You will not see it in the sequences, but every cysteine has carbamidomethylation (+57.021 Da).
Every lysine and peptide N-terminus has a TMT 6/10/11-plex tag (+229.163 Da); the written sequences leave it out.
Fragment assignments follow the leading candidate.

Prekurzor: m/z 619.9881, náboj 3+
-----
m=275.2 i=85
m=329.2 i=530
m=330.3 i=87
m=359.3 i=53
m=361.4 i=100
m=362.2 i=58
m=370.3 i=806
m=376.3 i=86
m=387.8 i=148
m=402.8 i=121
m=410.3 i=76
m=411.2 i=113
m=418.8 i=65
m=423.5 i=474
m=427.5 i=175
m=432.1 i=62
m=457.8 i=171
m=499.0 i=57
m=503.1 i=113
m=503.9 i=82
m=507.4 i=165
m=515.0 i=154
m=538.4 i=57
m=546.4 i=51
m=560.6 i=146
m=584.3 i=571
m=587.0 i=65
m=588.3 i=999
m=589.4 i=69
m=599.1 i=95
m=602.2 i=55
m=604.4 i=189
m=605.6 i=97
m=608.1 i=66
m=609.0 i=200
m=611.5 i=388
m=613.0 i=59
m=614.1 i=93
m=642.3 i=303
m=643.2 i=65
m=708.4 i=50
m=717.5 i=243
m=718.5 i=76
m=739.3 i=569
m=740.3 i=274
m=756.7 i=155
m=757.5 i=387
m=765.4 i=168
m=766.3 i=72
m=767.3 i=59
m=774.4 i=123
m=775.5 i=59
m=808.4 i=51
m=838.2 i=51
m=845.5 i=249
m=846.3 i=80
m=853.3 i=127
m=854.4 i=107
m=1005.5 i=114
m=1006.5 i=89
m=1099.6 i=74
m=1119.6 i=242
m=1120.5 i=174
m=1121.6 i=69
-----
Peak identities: 642.3 [y6] | 739.3 [y7 +P] | 370.3 [y7++] | 853.3 [y8 +N] | 427.5 [y8++] | 507.4 [y9++ +C] | 604.4 [b3 +VQF] | 717.5 [b4 +I] | 774.4 [b5 +G] | 845.5 [b6 +A] | 1005.5 [b7 +C] | 1119.6 [b8 +N] | 560.6 [b8++] | 609.0 [b9++ +P] | 757.5 [b5-NH3] | 329.2 [y3 or b1] | 765.4 [y14++ or b12++] | 614.1 [parent-H2O+++] | 605.6 [b3 isotope] | 643.2 [y6 isotope] | 718.5 [b4 isotope] | 740.3 [y7 isotope] | 775.5 [b5 isotope] | 846.3 [b6 isotope] | 1006.5 [b7 isotope] | 1120.5 [b8 isotope]
Possible identities:
1) VQFIGACNPPTDPGR (99%)
Modifications: only the fixed ones
Monoisotopic mass: 1856.9406 Da
Share of listed intensity explained: 52%
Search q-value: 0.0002
Protein's organism: Paratrimastix pyriformis
Order not shown by the fragments: V1-F3, P10-R15

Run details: Biological source: Paratrimastix pyriformis. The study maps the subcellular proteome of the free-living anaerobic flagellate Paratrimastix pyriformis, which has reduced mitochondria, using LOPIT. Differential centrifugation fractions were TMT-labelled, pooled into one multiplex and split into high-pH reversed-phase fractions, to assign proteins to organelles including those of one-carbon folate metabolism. Sample conditions: material: cells; tmt channels: differential centrifugation subcellular fractions (LOPIT). Proteolysis was carried out with trypsin. Data were collected with CID fragmentation on Orbitrap Fusion. Fragment masses are of low resolution, good to about 0.5 m/z.